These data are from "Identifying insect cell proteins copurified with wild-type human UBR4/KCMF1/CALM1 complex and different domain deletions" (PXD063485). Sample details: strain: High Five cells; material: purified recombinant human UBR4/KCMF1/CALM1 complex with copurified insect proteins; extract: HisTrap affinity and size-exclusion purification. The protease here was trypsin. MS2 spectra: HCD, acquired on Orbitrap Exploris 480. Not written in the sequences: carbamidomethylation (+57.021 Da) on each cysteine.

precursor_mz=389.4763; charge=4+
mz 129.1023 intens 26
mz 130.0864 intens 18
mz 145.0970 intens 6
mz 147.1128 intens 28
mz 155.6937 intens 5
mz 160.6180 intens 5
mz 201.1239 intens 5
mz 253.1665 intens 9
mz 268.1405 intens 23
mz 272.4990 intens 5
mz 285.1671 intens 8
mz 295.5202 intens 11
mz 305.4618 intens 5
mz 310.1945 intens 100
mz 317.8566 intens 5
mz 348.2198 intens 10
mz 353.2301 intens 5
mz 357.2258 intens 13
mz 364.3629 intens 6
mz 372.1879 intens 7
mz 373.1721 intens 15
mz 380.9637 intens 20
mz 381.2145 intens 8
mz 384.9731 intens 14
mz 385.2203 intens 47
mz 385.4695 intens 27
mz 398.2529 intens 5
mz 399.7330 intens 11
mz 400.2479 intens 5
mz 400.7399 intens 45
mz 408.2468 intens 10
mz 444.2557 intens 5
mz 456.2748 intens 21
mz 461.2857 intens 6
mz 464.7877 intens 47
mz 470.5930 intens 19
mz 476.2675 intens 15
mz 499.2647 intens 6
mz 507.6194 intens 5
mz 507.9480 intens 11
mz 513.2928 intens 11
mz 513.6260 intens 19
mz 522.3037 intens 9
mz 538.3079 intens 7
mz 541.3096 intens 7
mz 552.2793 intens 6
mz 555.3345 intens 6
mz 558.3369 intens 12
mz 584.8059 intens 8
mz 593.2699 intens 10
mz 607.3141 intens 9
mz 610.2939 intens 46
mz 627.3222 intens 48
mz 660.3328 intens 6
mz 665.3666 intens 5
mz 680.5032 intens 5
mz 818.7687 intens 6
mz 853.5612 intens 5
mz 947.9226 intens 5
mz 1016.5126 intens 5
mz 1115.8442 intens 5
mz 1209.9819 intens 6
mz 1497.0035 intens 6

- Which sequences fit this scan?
  QRINDLRTPARSK
P(correct): 99%
Competing matches: none

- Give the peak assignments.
  129.1023 = y1-H2O, 130.0864 = y1-NH3, 147.1128 = y1, 268.1405 = b2-NH3, 272.4990 = y7³⁺, 285.1671 = b2, 310.1945 = y8³⁺, 384.9731 = p-H2O⁴⁺, 385.2203 = p-NH3⁴⁺, 385.4695 = p-NH3⁴⁺ M+1, 398.2529 = b3, 399.7330 = y7-NH3²⁺, 408.2468 = y7²⁺, 444.2557 = y4-NH3, 456.2748 = y8-NH3²⁺, 461.2857 = y4, 464.7877 = y8²⁺, 499.2647 = RIND internal, 513.2928 = y9-H2O²⁺, 522.3037 = y9²⁺, 541.3096 = y5-NH3, 558.3369 = y5, 610.2939 = b5-NH3, 627.3222 = b5

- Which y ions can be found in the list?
  y1, y4, y5, y7, y8 and y9.